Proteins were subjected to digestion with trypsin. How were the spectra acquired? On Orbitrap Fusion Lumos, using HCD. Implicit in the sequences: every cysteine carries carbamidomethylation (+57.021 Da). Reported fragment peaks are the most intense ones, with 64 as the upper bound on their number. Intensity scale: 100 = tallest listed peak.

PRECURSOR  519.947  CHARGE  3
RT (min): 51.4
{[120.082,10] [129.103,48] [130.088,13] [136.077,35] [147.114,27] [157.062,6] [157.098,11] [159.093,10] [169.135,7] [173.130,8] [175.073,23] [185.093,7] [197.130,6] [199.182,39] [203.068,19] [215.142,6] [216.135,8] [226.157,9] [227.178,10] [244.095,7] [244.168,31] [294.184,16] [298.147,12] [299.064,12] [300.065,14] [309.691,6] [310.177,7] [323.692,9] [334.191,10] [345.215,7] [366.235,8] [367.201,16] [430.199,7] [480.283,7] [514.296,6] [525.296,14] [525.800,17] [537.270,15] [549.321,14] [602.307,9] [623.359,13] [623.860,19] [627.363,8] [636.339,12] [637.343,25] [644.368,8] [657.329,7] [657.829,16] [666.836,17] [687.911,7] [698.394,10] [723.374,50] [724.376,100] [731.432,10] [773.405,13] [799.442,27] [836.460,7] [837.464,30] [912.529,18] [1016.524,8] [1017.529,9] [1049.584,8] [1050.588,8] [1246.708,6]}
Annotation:
y1-H2O	129.103
y1-NH3	130.088
y1	147.114
immonium W	159.093
a2	199.182
y2-H2O	226.157
b2	227.178
y2	244.168
y3	345.215
y6	644.368
b5	657.329
b11++	657.829
y7	773.405
y9	1016.524
y9 iso1	1017.529
Proposed peptides:
1. IIEWN[+0.9840]KEAVETPK: secure, 98%
Mods: deamidation on N5
Elemental formula: C71H112N16O23
Monoisotopic mass: 1556.8086 Da
Intensity explained: 26%
Precursor neutral mass: 1556.819 Da
Residues the ladder does not order: E3-W4, A8-E10